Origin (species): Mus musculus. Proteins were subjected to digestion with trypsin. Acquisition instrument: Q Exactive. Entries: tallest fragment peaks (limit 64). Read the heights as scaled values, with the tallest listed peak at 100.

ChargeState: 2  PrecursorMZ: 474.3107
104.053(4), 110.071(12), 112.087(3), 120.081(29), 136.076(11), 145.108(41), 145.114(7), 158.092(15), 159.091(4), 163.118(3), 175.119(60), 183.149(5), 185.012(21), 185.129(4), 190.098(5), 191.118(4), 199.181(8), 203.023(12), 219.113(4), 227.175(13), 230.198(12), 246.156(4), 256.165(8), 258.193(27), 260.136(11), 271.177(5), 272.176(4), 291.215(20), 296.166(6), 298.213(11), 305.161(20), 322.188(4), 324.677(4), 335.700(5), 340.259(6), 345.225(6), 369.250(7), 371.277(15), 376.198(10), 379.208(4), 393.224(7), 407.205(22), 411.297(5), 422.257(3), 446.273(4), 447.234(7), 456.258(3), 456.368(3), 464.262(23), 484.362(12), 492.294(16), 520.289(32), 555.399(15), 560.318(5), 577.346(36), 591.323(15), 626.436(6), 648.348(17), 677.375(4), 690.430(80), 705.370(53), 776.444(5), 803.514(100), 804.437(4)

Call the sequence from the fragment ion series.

The precursor, m/z 474.3107 with charge state 2+, has neutral mass 946.607 Da.

y series, reading in from the C-terminus, initial value water plus a proton (19.018):
y1 175.119: +156.101 = R
y2 322.188: +147.069 = F
y3 393.224: +71.036 = A
y4 464.262: +71.038 = A
y5 577.346: +113.084 = L/I
y6 690.430: +113.084 = L/I
From the last y ion up to MH+: 257.18 = L/I with the terminal +144.10

Starting from a proton (1.007), the b series reads from the N-terminus:
b1 258.193: +257.186 = L/I with the terminal +144.10
b2 371.277: +113.084 = L/I
b3 484.362: +113.085 = L/I
b4 555.399: +71.037 = A
b5 626.436: +71.037 = A
From the last b ion to the whole peptide (MH+, less water): 303.17 = a gap consistent with F + R

Assigned peptide [iTRAQ4plex]-IILAAFR, theoretical mass 946.609 Da. The ladders do not distinguish L from I.

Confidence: 0.99
Fragment assignments:
m/z 112.087: imm R-17
m/z 120.081: imm F
m/z 145.108: cleaved tag
m/z 158.092: y(1)-17
m/z 175.119: y(1)
m/z 185.129: internal-LA
m/z 191.118: internal-AF-28
m/z 199.181: internal-IL-28
m/z 219.113: internal-AF
m/z 227.175: internal-IL
m/z 230.198: a(1)
m/z 256.165: internal-LAA
m/z 258.193: b(1)
m/z 298.213: internal-ILA
m/z 305.161: y(2)-17
m/z 322.188: y(2)
m/z 369.250: internal-ILAA
m/z 371.277: b(2)
m/z 376.198: y(3)-17
m/z 393.224: y(3)
m/z 447.234: y(4)-17
m/z 456.368: a(3)
m/z 464.262: y(4)
m/z 484.362: b(3)
m/z 555.399: b(4)
m/z 560.318: y(5)-17
m/z 577.346: y(5)
m/z 626.436: b(5)
m/z 690.430: y(6)